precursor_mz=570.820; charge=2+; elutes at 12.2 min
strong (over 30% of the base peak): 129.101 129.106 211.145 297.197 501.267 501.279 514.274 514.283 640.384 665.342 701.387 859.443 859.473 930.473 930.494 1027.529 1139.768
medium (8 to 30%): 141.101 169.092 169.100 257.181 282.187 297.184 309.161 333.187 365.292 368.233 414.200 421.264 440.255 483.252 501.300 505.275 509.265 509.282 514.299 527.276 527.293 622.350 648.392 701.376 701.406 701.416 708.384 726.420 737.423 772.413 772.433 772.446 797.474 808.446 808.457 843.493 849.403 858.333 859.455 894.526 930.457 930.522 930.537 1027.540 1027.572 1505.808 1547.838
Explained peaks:
333.187 y3
501.267 y5
701.387 y7
772.413 y8
859.455 y9
930.494 y10
1027.540 y11
514.274 y11++
211.145 b2
282.187 b3
440.255 b5
527.276 b6
640.384 b7
737.423 b8
808.457 b9
483.252 y5-H2O
505.275 y11-H2O++
509.265 b6-H2O
622.350 b7-H2O
297.197 internal PAK
368.233 internal PAKA
414.200 internal PASAS
ID: LPASASLPAKAD (near certain)
Molecular formula: C50H85N13O17
Share of listed intensity explained: 38%
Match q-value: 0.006
Protein: Amino acid transporter heavy chain SLC3A2 (SLC3A2, P08195)
Residues: 583-594
Taxon: Homo sapiens
Precursor neutral mass: 1139.625 Da
Residues the ladder does not order: K10-D12

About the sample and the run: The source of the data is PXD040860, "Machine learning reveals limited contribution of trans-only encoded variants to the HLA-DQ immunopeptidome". Species: Homo sapiens. Protease: none. MS instrument: TripleTOF 5600.